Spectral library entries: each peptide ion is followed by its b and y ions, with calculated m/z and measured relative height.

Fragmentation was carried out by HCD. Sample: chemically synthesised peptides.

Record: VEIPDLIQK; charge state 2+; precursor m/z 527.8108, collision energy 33
147.113,21 y1+;
229.118,100 b2+;
275.171,12 y2+;
342.202,3 b3+;
357.213,21 y6++;
388.255,5 y3+;
439.255,16 b4+;
501.340,10 y4+;
616.366,4 y5+;
713.419,94 y6+;
826.503,31 y7+;
955.546,8 y8+

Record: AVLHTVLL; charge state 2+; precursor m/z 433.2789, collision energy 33
132.102,100 y1+;
171.113,14 b2+;
245.186,27 y2+;
284.197,4 b3+;
421.256,28 b4+;
522.303,75 b5+;
582.361,5 y5+;
621.372,64 b6+;
734.456,18 b7+

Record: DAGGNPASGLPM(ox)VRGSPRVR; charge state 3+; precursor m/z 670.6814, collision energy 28
175.119,2 y1+;
187.071,7 b2+;
244.093,5 b3+;
301.114,9 b4+;
415.157,16 b5+;
512.210,1 b6+;
583.247,1 b7+;
585.830,13 y10++;
642.372,3 y11++;
670.883,25 y12++;
714.399,27 y13++;
749.917,17 y14++;
798.444,100 y15++;
855.465,6 y16++;
883.976,2 y17++;
912.487,5 y18++

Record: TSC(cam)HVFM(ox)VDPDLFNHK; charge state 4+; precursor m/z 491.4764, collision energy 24
147.113,3 y1+;
189.087,19 b2+;
273.145,5 y4++;
284.172,3 y2+;
293.126,3 b5++;
329.687,31 y5++;
366.660,5 b6++;
398.215,10 y3+;
435.727,100 y7++;
440.178,16 b7++;
460.220,8 y11+++;
486.177,8 b4+;
489.712,5 b8++;
493.241,19 y8++;
538.929,3 y13+++;
542.775,11 y9++;
545.283,29 y4+;
547.226,32 b9++;
585.245,8 b5+;
592.273,45 y14+++;
616.292,15 y10++;
621.284,56 y15+++;
653.266,8 b11++;
658.367,13 y5+;
689.827,8 y11++;
732.313,5 b6+;
739.361,3 y12++;
773.394,6 y6+;
807.890,3 y13++;
870.447,31 y7+;
879.349,5 b7+;
978.417,3 b8+;
985.474,5 y8+;
1093.444,6 b9+

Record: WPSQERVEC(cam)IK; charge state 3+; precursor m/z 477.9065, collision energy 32
147.113,14 y1+;
260.197,5 y2+;
402.723,2 y6++;
420.228,5 y3+;
467.245,2 y7++;
531.274,12 y8++;
549.270,2 y4+;
574.790,22 y9++;
623.316,100 y10++;
643.303,3 b10++;
648.339,1 y5+;
804.440,1 y6+;
933.482,2 y7+;
1061.541,2 y8+;
1148.573,3 y9+

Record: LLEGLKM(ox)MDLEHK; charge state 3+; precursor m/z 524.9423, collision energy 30
147.113,8 y1+;
227.175,37 b2+;
284.172,26 y2+;
413.214,4 y3+;
460.204,1 y7++;
524.252,15 y8++;
526.298,14 y4+;
580.794,5 y9++;
609.305,43 y10++;
641.325,8 y5+;
673.826,100 y11++;
730.368,54 y12++;
772.366,10 y6+;
919.401,17 y7+;
1047.521,7 b9+

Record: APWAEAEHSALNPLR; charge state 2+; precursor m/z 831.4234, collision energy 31
169.097,46 b2+;
175.119,67 y1+;
355.176,93 b3+;
385.256,67 y3+;
426.214,38 b4+;
499.299,25 y4+;
555.256,41 b5+;
626.293,28 b6+;
654.339,46 y12++;
683.420,23 y6+;
747.378,64 y13++;
770.452,93 y7+;
795.905,65 y14++;
907.511,100 y8+;
1036.553,70 y9+;
1107.591,92 y10+;
1236.633,61 y11+;
1307.670,74 y12+;
1493.750,51 y13+

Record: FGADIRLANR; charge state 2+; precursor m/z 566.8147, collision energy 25
175.119,7 y1+;
205.097,2 b2+;
276.134,1 b3+;
360.199,1 y3+;
371.738,100 y6++;
391.161,3 b4+;
429.251,1 y7++;
473.283,2 y4+;
493.281,2 y9++;
629.384,1 y5+;
958.510,5 b9+

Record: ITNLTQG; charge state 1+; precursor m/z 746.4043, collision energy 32
204.098,21 y2+;
215.139,21 b2+;
305.146,26 y3+;
329.182,100 b3+;
418.230,3 y4+;
442.266,19 b4+;
543.314,13 b5+;
671.372,2 b6+

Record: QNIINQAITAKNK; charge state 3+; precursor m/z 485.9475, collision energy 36
131.081,3 y2++;
147.113,22 y1+;
243.109,59 b2+;
261.156,49 y2+;
281.171,7 y5++;
337.713,5 y6++;
356.193,45 b3+;
373.232,3 y7++;
389.251,28 y3+;
460.288,34 y4+;
469.277,18 b4+;
494.283,12 y9++;
561.336,100 y5+;
583.320,16 b5+;
674.420,52 y6+;
711.378,6 b6+;
745.457,42 y7+;
782.416,4 b7+;
873.515,7 y8+;
987.558,11 y9+;
1100.642,3 y10+

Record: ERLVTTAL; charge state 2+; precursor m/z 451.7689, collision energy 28
132.102,70 y1+;
203.139,34 y2+;
286.151,2 b2+;
304.187,3 y3+;
399.235,3 b3+;
405.234,2 y4+;
498.303,16 b4+;
599.351,17 b5+;
700.399,66 b6+;
771.436,100 b7+